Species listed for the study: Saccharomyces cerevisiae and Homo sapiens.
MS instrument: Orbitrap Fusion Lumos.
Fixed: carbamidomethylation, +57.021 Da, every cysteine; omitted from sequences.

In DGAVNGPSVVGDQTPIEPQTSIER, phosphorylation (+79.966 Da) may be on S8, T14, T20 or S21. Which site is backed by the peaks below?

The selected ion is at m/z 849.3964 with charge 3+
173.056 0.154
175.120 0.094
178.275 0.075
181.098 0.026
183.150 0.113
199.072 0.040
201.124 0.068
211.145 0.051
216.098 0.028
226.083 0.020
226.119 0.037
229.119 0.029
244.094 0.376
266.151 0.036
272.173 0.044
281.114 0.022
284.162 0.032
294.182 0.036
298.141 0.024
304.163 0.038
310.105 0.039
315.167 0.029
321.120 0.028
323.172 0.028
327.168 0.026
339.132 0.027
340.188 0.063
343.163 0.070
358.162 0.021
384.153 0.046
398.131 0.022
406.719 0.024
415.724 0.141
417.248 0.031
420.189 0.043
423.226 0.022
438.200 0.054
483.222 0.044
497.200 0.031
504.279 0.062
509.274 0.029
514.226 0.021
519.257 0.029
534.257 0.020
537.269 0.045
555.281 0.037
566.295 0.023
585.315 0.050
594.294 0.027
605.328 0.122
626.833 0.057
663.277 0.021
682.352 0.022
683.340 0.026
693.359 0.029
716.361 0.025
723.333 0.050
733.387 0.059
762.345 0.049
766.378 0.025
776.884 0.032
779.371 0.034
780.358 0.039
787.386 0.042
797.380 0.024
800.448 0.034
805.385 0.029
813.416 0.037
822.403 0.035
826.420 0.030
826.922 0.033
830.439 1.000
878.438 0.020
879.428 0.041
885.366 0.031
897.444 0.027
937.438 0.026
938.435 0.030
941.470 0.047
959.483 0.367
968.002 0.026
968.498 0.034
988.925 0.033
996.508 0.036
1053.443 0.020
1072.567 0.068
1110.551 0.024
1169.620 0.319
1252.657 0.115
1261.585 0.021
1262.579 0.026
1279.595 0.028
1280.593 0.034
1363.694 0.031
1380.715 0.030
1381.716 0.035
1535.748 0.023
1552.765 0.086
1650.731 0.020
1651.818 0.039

The fragment evidence, b9 at 797.380 and y14 at 1650.731, agrees with T14 but not with S8. Evidence: y7(2+) at 415.724, y7 at 830.439 and y10 at 1169.620. Fits T14. Does not fit T20. Localization to T14 is in line with y7(2+) at 415.724, y7 at 830.439 and y10 at 1169.620; localization to S21 is not. site: T14 | peptide: DGAVNGPSVVGDQT[Phospho]PIEPQTSIER.

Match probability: 0.99
What each peak is: b2 at 173.056, y1 at 175.120, internal PI-28 at 183.150, internal SI at 201.124, internal PI at 211.145, a3 at 216.098, b3-18 at 226.083, internal PQ at 226.119, b3 at 244.094, internal PSV-18 at 266.151, internal PSV at 284.162, y2 at 304.163, a4 at 315.167, internal PQT at 327.168, internal PIE at 340.188, b4 at 343.163, y7-18(2+) at 406.719, y7(2+) at 415.724, y3 at 417.248, b6-17 at 497.200, y4 at 504.279, b6 at 514.226, internal PSVVGD at 555.281, y10(2+) at 585.315, y5 at 605.328, y11-98(2+) at 626.833, y6-17 at 716.361, y6 at 733.387, y14-98(2+) at 776.884, b9-18 at 779.371, b9-17 at 780.358, b9 at 797.380, y7-17 at 813.416, y15-98(2+) at 826.420, y15-98(2+) M+1 at 826.922, y7 at 830.439, b10-18 at 878.438, b10-17 at 879.428, y8-18 at 941.470, y8 at 959.483, y18-98(2+) at 968.002, y18-98(2+) M+1 at 968.498, y19-98(2+) at 996.508, y9 at 1072.567, y10 at 1169.620, y11-98 at 1252.657, b14-98 at 1279.595, b14-98 M+1 at 1280.593, y12-98 at 1380.715, y12-98 M+1 at 1381.716, y14-98 at 1552.765, y14 at 1650.731